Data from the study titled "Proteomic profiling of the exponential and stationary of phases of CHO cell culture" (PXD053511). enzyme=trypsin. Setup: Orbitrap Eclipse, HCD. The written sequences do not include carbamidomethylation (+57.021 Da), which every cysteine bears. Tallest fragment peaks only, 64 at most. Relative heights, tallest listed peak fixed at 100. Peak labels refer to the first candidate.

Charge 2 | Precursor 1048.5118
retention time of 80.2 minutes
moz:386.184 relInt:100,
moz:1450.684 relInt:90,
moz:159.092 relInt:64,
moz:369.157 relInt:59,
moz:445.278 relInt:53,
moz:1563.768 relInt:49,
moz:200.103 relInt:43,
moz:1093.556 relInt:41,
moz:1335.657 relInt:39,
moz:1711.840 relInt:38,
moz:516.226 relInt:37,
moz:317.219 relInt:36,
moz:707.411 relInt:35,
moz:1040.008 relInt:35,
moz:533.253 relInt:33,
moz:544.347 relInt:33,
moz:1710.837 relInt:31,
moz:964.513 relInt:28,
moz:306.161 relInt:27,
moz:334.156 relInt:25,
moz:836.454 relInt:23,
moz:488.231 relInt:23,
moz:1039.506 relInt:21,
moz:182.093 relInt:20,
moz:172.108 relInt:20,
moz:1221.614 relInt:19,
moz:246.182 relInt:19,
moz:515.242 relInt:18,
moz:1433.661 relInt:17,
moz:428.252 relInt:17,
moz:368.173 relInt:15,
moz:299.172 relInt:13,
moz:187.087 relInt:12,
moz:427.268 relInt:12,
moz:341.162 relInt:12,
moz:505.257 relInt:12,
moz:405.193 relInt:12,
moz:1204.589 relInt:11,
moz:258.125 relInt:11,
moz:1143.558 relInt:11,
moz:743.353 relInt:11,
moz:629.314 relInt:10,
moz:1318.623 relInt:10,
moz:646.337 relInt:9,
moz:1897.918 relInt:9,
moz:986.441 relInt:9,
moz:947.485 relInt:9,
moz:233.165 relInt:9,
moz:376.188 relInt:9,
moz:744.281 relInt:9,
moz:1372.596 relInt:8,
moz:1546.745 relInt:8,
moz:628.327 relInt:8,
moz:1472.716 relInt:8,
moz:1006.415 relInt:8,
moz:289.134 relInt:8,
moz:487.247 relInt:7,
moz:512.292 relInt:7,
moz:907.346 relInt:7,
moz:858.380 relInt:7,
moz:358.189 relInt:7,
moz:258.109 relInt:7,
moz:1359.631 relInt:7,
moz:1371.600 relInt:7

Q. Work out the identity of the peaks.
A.
246.182 → y2 +VK
317.219 → y3 +A
445.278 → y4 +Q
544.347 → y5 +V
707.411 → y6 +Y
836.454 → y7 +E
964.513 → y8 +Q
1093.556 → y9 +E
1221.614 → y10 +Q
1335.657 → y11 +N
1450.684 → y12 +D
1563.768 → y13 +I
1710.837 → y14 +F
200.103 → b2 +QA
386.184 → b3 +W
533.253 → b4 +F
646.337 → b5 +I
427.268 → y4-18
428.252 → y4-17
947.485 → y8-17
1204.589 → y10-17
1318.623 → y11-17
1433.661 → y12-17
1546.745 → y13-17
182.093 → b2-18
368.173 → b3-18
369.157 → b3-17
515.242 → b4-18
516.226 → b4-17
628.327 → b5-18
629.314 → b5-17
743.353 → b6-18
858.380 → b7-17
986.441 → b8-17
1371.600 → b11-18
1372.596 → b11-17
172.108 → a2
358.189 → a3
505.257 → a4
1039.506 → parent-18(2+)
258.109 → internal-QE
258.125 → internal-AW
299.172 → internal-VQA
306.161 → internal-WF-28
334.156 → internal-WF
376.188 → internal-FID
405.193 → internal-AWF
159.092 → imm W
1040.008 → parent-18(2+) iso1
1711.840 → y14 iso1

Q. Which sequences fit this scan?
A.
1. QAWFIDNQEQEYVQAVK, almost certain, 99%

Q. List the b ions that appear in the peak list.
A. b2, b3, b4 and b5.